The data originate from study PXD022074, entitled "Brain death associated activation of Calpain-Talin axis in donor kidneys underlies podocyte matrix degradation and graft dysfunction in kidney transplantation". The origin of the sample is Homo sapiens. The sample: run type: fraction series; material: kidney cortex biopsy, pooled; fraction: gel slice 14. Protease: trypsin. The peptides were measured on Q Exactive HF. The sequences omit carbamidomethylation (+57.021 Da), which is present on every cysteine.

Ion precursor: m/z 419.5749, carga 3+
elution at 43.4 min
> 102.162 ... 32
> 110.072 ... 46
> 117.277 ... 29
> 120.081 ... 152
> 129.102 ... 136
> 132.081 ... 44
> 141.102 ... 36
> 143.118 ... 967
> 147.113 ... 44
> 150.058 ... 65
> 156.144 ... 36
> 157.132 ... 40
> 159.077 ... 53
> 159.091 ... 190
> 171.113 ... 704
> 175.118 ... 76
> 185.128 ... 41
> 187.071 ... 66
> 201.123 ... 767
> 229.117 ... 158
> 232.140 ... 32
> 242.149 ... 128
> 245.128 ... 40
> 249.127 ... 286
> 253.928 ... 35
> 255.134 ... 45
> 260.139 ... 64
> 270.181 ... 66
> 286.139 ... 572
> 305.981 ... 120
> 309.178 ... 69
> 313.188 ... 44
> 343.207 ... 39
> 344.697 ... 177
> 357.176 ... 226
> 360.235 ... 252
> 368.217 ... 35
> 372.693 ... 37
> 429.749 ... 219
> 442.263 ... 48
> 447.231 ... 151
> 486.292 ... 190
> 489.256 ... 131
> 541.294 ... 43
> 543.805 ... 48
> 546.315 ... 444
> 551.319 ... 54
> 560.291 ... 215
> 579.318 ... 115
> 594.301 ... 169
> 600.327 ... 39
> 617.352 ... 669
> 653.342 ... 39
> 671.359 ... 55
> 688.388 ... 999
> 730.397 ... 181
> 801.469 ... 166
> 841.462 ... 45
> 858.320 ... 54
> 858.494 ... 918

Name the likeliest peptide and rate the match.
VADIGLAAWGRK
Estimated confidence: secure, 99%

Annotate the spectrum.
129.102 [y1-H2O], 143.118 [a2], 147.113 [y1], 157.132 [internal LA-CO], 159.077 [internal AD-CO], 159.091 [immonium W], 171.113 [b2], 185.128 [internal LA], 187.071 [internal AD], 201.123 [internal DI-CO], 229.117 [internal DI], 242.149 [internal GLA], 286.139 [b3], 309.178 [y5++], 313.188 [internal GLAA], 343.207 [y3-NH3], 344.697 [y6++], 357.176 [internal ADIG], 360.235 [y3], 429.749 [y8++], 486.292 [y9++], 543.805 [y10++], 546.315 [y4], 551.319 [b6-H2O], 579.318 [y11++], 600.327 [y5-NH3], 617.352 [y5], 671.359 [y6-NH3], 688.388 [y6], 801.469 [y7], 841.462 [y8-NH3], 858.494 [y8]

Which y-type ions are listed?
y1, y3, y4, y5, y6, y7, y8, y9, y10 and y11.

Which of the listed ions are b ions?
b2 and b3.